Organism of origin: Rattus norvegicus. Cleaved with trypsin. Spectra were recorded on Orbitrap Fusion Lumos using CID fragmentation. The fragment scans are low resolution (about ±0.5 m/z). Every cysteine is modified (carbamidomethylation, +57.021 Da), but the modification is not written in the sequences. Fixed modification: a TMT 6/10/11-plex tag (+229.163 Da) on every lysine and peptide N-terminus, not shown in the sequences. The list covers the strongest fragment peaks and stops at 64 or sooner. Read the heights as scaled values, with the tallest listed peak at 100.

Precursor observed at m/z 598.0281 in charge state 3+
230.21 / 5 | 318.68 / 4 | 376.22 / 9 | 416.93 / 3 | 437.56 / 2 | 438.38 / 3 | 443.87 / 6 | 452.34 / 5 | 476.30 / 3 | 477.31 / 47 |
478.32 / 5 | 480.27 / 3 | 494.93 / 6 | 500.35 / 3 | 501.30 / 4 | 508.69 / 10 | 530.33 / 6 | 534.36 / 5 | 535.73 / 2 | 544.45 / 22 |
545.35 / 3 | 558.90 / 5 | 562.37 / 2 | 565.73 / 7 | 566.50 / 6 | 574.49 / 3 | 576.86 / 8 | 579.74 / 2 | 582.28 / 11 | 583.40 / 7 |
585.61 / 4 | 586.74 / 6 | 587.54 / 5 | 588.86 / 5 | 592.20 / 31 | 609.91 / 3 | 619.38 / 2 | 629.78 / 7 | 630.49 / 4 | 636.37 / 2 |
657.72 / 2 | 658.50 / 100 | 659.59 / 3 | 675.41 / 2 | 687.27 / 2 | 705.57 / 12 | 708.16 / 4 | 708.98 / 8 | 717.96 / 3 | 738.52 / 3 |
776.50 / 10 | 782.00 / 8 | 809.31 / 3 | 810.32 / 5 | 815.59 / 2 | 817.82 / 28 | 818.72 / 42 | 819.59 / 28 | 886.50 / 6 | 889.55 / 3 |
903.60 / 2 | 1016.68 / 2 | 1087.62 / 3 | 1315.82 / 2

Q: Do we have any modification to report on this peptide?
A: No modification to report.

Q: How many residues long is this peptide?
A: 12 amino acid residues.

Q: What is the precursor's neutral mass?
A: From (m/z − 1.00728) × 3 we get 1791.062 Da.

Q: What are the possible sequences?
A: SYRPVAIALDTK (secure)

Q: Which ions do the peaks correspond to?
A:
376.22 → y1
477.31 → y2
705.57 → y4
776.50 → y5
889.55 → y6
530.33 → y8^2
738.52 → y11^2
480.27 → b2
636.37 → b3
318.68 → b3^2
903.60 → b6
1016.68 → b7
508.69 → b7^2
1087.62 → b8
544.45 → b8^2
1315.82 → b10
658.50 → b10^2
708.98 → b11^2
619.38 → b3-NH3
886.50 → b6-NH3
478.32 → y2+i